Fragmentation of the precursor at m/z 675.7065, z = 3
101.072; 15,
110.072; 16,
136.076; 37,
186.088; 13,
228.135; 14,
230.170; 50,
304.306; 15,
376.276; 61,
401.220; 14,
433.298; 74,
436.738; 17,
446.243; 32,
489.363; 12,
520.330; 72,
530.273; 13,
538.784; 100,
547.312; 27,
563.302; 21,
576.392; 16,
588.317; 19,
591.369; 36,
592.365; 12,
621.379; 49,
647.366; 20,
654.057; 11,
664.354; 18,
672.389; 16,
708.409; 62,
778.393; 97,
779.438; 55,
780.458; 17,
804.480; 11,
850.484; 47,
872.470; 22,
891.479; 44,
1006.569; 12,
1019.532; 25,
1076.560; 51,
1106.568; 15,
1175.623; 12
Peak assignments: 101.072 (immonium Q), 186.088 (QG internal), 228.135 (NL internal), 230.170 (intact tag), 376.276 (y(1)), 433.298 (y(2)), 520.330 (y(3)), 563.302 (b(3)), 621.379 (y(4)), 664.354 (b(4)), 708.409 (y(5)), 778.393 (b(5)), 779.438 (y(6)), 850.484 (y(7)), 891.479 (b(6)), 1006.569 (y(9)), 1019.532 (b(7)), 1076.560 (b(8)), 1175.623 (b(9))
Shortlist:
- [TMT6plex]-GEFTNLQGVAASTSGK[TMT6plex], very high
Mods: a TMT 6/10/11-plex tag on the N-terminus and a TMT 6/10/11-plex tag on K16; Molecular formula: C82[13C]8H147N21[15N]2O29; Calculated mass: 2024.0944 Da; Error: +1.6 ppm; Share of listed intensity explained: 62%; Bonds covered: 13 of 15; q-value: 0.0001; Protein match: Tripartite motif-containing protein 2 (Trim2, D3ZQG6); Taxon: Rattus norvegicus; Measured neutral mass: 2024.098 Da

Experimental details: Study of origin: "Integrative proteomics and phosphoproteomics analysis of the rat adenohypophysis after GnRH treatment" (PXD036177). Origin (species): Rattus norvegicus. Experimental condition: material: adenohypophysis; multiplexed conditions: negative control and GnRH (gonadorelin) treated. Proteins were digested with trypsin. Instrument: Q Exactive HF; fragmentation: HCD.